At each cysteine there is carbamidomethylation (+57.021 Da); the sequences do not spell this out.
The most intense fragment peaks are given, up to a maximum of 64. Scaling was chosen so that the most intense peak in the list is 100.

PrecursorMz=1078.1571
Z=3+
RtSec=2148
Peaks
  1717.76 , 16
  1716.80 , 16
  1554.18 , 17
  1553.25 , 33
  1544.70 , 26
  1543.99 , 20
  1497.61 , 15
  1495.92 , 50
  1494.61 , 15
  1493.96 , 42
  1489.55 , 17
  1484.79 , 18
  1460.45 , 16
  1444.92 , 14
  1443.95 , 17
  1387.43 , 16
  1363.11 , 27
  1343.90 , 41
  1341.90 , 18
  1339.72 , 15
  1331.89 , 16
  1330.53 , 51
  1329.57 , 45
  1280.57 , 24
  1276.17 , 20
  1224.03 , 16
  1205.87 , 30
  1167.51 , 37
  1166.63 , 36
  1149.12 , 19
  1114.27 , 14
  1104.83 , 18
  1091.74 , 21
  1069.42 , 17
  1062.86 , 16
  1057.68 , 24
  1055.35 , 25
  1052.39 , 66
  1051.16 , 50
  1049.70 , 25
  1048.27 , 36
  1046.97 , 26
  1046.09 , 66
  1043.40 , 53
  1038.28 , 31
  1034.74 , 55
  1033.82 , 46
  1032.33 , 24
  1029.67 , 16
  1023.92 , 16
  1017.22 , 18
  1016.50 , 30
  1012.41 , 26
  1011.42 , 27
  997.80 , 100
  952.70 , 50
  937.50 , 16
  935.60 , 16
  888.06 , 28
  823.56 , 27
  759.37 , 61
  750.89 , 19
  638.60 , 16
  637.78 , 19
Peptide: KEWLSNRDEDQDEEEYDDIFESLVTK, very strong
Mods: none | Molecular formula: C139H206N34O55 | Precursor error: +3.9 ppm | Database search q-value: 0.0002 | Precursor neutral mass: 3231.449 Da
Explained peaks:
y10	1166.63
y11	1329.57
y14	1716.80
y17^2	1038.28
b14^2	888.06
b15^2	952.70
b16^2	1033.82
b17^2	1091.74
b18^2	1149.12
b19^2	1205.87
b21^2	1343.90
b22^2	1387.43
b23^2	1443.95
b8-H2O	1011.42
y7 or b13^2	823.56
b25^2 or y25-H2O^2	1543.99
y14+i	1717.76

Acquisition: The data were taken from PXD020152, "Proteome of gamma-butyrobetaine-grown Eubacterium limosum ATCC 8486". The specimen is from Eubacterium limosum. Cells lysed (RIPA, urea/thiourea), TCA precipitated, reduced, alkylated, trypsin digested; online 2D LC (high-pH C18 in 8 fractions, then low-pH C18) on Orbitrap Fusion, data-dependent MS/MS. Experimental condition: strain: ATCC 8486; genome: CP019962.1; material: cells; treatment: gamma-butyrobetaine as growth substrate; dose: 50 mM; medium: defined anaerobic low salt medium. The enzyme used for digestion was trypsin. Instrument of acquisition: Orbitrap Fusion. Fragment masses are of low resolution, good to about 0.5 m/z.